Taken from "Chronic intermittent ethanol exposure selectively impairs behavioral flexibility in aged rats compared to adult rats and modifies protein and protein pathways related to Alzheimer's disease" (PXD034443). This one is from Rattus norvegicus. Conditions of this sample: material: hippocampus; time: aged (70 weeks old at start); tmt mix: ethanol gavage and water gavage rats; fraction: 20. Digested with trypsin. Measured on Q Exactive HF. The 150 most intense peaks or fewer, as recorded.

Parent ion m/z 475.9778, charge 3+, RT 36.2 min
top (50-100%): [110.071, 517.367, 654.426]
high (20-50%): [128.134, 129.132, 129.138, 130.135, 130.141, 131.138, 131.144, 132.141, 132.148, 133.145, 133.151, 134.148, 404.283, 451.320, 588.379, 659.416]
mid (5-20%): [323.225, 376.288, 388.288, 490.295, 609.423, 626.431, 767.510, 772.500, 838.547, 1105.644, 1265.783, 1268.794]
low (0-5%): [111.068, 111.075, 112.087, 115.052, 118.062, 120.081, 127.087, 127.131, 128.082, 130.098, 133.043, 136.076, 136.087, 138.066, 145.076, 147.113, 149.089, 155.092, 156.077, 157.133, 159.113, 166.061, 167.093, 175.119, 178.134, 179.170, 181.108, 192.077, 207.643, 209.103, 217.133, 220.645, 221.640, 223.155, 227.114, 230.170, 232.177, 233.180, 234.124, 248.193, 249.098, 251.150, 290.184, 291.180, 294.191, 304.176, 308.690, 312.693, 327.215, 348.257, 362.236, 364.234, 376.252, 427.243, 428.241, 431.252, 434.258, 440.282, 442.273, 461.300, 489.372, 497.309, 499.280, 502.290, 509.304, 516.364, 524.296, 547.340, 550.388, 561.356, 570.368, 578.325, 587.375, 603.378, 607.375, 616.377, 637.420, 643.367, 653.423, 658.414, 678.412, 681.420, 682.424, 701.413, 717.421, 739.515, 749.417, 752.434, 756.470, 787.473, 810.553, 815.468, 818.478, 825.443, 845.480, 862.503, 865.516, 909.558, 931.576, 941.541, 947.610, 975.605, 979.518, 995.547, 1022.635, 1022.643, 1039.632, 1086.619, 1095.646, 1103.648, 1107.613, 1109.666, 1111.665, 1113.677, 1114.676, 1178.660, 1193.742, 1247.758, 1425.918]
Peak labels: imm(H) (110.07) | imm(H) 13C (111.08) | tag reporter (127.13) | tag reporter (128.13) | tag reporter (129.13) | tag reporter (129.14) | tag reporter (130.14) | tag reporter (130.14) | tag reporter (131.14) | tag reporter (131.14) | tag reporter (132.14) | tag reporter (132.15) | tag reporter (133.15) | tag reporter (133.15) | tag reporter (134.15) | int(AH-CO) (181.11) | int(AH) (209.10) | int(LH-CO) (223.16) | int(LH) (251.15) | int(LHL) (364.23) | a1 (376.29) | b1 (404.28) | y1 (451.32) | a2 (489.37) | b2 (517.37) | y2-H2O (570.37) | y2 (588.38) | a3 (626.43) | b3 (654.43) | y3 (659.42) | a4 (739.52) | b4 (767.51) | y4 (772.50) | a5 (810.55) | b5 (838.55) | y5 (909.56) | a6 (947.61) | b6 (975.61) | y6 (1022.64) | precursor (1425.92)
Matches:
#1 (tmtpro)-VLHLAHK(tmtpro) 0.99
Chemical formula: C54[13C]14H114N14[15N]4O14
Theoretical neutral mass: 1424.9113 Da
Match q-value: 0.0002
From protein: Geranylgeranyl transferase type-2 subunit alpha (Rabggta, Q08602)
Protein's organism: Rattus norvegicus
Precursor neutral mass: 1424.912 Da
Order taken from the database: none